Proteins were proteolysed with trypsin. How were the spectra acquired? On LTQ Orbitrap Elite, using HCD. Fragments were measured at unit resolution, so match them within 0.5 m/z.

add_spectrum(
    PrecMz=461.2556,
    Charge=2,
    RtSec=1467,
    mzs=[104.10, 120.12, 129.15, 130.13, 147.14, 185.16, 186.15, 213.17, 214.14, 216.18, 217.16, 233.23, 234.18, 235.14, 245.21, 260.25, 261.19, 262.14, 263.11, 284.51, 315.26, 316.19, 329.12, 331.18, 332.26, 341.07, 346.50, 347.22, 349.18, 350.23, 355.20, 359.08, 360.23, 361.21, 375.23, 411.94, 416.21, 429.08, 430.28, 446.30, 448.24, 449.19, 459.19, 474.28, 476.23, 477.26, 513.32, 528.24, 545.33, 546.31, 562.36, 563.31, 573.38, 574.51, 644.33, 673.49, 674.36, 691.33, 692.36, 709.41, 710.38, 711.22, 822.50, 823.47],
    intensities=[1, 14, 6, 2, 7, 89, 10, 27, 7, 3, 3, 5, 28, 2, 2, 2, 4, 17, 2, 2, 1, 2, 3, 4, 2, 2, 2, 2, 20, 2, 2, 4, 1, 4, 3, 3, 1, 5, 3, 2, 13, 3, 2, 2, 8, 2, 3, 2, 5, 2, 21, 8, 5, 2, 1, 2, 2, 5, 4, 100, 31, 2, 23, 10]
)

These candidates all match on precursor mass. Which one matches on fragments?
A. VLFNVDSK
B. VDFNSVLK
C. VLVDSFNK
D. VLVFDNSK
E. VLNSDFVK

A, which is VLFNVDSK.

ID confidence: 99%
Marked peaks:
- 709.41: y6
- 185.16: a2
- 710.38: y6 13C
- 234.18: y2
- 213.17: b2
- 822.50: y7
- 562.36: y5
- 349.18: y3
- 120.12: imm(F)
- 448.24: y4
- 823.47: y7 13C
- 563.31: y5 13C
- 147.14: y1
- 129.15: y1-H2O
- 691.33: y6-H2O
- 573.38: b5
- 331.18: y3-H2O
- 449.19: y4 13C
- 411.94: y7²⁺
- 217.16: y2-NH3
- 216.18: y2-H2O
- 474.28: b4
- 350.23: y3 13C
- 446.30: a4
- 574.51: b5 13C